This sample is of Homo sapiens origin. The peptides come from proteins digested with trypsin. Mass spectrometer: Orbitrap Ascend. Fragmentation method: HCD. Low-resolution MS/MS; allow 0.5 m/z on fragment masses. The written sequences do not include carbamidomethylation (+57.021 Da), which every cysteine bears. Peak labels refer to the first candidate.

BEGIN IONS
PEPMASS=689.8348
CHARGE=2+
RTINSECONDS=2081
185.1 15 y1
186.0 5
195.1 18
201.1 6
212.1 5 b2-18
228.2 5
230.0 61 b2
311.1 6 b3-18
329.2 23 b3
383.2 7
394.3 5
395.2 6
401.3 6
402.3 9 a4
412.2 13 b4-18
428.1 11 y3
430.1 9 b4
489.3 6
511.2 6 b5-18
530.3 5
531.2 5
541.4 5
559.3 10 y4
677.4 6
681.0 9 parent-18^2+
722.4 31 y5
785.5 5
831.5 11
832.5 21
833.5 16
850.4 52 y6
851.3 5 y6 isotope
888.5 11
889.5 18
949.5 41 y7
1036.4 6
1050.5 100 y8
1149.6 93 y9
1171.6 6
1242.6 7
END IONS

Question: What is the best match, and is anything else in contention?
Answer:
#1 TQVTVQYMQDR(+10) (99%)

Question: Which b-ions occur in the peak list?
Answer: b2, b3 and b4.

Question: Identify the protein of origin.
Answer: S-adenosylmethionine synthase isoform type-2 (MAT2A, P31153), residues 182 to 192.